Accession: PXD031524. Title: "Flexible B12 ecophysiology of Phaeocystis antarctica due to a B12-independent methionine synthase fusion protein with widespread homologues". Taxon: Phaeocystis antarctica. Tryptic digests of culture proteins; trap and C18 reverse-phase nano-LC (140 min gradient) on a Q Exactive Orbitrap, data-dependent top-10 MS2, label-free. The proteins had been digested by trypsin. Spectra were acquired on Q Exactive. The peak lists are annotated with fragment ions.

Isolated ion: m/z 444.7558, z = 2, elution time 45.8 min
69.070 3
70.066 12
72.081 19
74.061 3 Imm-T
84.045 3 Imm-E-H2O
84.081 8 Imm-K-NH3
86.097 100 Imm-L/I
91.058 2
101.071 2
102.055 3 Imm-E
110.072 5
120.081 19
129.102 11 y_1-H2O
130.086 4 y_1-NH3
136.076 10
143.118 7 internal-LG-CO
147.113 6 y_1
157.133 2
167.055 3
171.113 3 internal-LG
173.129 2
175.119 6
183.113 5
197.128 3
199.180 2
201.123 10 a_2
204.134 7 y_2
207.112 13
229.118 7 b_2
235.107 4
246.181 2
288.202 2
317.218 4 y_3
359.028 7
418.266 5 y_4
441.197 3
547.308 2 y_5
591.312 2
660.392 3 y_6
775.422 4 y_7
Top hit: IDIETLGK (99%)
Theoretical neutral mass: 887.4964 Da; Share of listed intensity explained: 60%; Bond coverage: 7 of 7; From protein: Chaperonin GroEL (groEL, G9FI54); Precursor neutral mass: 887.497 Da; Residues whose order the peaks leave open: none